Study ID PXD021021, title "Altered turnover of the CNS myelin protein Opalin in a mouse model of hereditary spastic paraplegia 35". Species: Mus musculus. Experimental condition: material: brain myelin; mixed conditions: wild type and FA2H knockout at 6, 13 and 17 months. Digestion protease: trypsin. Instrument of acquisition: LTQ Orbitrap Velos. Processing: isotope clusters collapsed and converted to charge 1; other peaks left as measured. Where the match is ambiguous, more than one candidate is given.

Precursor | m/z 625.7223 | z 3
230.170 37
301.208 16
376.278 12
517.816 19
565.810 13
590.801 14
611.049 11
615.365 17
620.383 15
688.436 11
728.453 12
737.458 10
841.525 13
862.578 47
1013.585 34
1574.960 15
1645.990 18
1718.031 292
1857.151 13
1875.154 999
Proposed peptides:
1) (tmt)-ATVNLLGDEK(tmt)K(tmt) (90%)
PTMs: a TMT 6/10/11-plex tag on the N-terminus, a TMT 6/10/11-plex tag on K10 and a TMT 6/10/11-plex tag on K11; Molecular formula: C75[13C]12H150N17[15N]3O24; Explained intensity: 75%; Cleavages seen: 7 of 10; Protein match: Receptor expression-enhancing protein (Reep5, G3X8R0); Position in protein: 177-187; Taxon: Mus musculus; Measured neutral mass: 1874.145 Da; Residues the ladder does not order: V3-N4, G7-D8, E9-K10
Interpreted peaks: 1875.15 = prec, 862.58 = y3, 230.17 = intact tag, 1013.59 = b8, 517.82 = y5(2+), 615.37 = b4, 301.21 = b1, 1574.96 = y10, 728.45 = b5, 376.28 = y1, 737.46 = y9(2+)